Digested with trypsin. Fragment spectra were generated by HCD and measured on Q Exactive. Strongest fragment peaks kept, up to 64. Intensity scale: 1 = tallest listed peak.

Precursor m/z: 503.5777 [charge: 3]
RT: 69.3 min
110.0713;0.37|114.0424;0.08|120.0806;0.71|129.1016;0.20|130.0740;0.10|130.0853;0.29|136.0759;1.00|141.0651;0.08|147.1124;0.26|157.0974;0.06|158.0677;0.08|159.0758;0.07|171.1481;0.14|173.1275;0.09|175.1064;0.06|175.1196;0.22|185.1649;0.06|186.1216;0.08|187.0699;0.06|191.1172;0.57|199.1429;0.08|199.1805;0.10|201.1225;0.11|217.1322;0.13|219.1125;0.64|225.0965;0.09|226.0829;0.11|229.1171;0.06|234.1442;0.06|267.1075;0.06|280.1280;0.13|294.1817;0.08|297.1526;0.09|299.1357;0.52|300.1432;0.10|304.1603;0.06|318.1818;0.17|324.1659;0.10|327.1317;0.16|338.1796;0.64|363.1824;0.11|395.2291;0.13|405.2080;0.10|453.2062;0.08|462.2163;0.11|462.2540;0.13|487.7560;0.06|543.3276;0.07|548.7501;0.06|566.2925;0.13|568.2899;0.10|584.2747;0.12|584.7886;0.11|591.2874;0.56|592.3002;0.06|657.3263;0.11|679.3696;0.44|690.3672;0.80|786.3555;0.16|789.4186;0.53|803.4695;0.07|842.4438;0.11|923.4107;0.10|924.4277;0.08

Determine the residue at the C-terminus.
Lysine, written K.

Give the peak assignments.
120.0806 immonium F | 110.0713 immonium H | 130.0853 y1-NH3 | 147.1124 y1 | 129.1016 y1-H2O | 786.3555 y6 | 395.2291 y3 | 584.2747 y9++ | 226.0829 b2-NH3 | 462.2163 y7++ | 657.3263 y5 | 568.2899 b5-H2O | 324.1659 b3-H2O | 923.4107 y7 | 225.0965 b2-H2O | 453.2062 y7-H2O++ | 294.1817 y2 | 548.7501 b9-H2O++

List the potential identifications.
QNVPFHEFDTFK
ID confidence: 99%
Competing matches: -

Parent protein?
Polyol phosphate phosphatase PYP1 (PYP1, P53981), residues 208 to 219.

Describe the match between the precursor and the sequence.
The deviation from the calculated m/z of 503.5771 is +1.1 ppm.